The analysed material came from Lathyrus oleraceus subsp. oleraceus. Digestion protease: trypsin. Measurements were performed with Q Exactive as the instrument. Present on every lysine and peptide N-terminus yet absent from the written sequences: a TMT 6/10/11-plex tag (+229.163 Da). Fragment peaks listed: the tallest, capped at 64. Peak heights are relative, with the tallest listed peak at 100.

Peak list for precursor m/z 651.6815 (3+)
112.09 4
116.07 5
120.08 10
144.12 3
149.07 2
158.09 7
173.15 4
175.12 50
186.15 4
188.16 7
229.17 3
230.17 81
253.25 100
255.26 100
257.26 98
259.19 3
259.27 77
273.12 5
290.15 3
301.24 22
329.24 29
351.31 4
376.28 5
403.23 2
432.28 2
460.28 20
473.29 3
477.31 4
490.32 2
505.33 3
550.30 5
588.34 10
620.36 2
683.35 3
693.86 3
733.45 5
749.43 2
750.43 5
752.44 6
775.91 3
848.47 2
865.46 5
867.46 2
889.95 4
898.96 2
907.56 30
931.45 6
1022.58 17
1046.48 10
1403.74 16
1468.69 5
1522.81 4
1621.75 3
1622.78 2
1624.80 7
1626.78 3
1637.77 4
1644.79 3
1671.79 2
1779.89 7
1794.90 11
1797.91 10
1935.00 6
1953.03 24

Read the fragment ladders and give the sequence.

Charge 3+ and m/z 651.6815 put the neutral mass of the precursor at 1952.023 Da.

y series, C-terminal end first, starting from the mass of water plus a proton (19.018):
y1 175.12: +156.10 = R
y2 290.15: +115.03 = D
y3 403.23: +113.08 = L/I
y4 550.30: +147.07 = F
y5 907.56: +357.26 = K(+229.16)
y6 1022.58: +115.02 = D
y ion 1624.80: +602.22 = residues left unassigned
MH+ minus the last y ion: 328.23 = V with the terminal +229.16

b series from the N-terminal end, starting value H+ (1.007):
b1 329.24: +328.23 = V with the terminal +229.16
b2 460.28: +131.04 = M
b3 588.34: +128.06 = Q
b ion 931.45: +343.11 = residues left unassigned
b ion 1046.48: +115.03 = D
b ion 1403.74: +357.26 = K(+229.16)

Reading, N- to C-terminus: VMQ{343.11}DKFLDR (unresolved stretches are given as masses). L = Leu or Ile.

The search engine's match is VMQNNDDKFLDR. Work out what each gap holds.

The gap of 343.11 is NND, calculated 343.113.
Peptide mass: 1952.019 Da (calculated).

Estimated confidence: 0.99
Annotation: immonium R-NH3 at 112.09, immonium F at 120.08, y1-NH3 at 158.09, y1 at 175.12, intact tag at 230.17, y2-NH3 at 273.12, y2 at 290.15, a1 at 301.24, b1 at 329.24, y3 at 403.23, a2 at 432.28, b2 at 460.28, y4 at 550.30, b3 at 588.34, internal-DKF at 620.36, y9^2 at 683.35, b8-NH3^2 at 693.86, internal-DKFL at 733.45, b9^2 at 775.91, y5 at 907.56, b6 at 931.45, y6 at 1022.58, b7 at 1046.48, b8 at 1403.74, y11 at 1624.80, precursor at 1953.03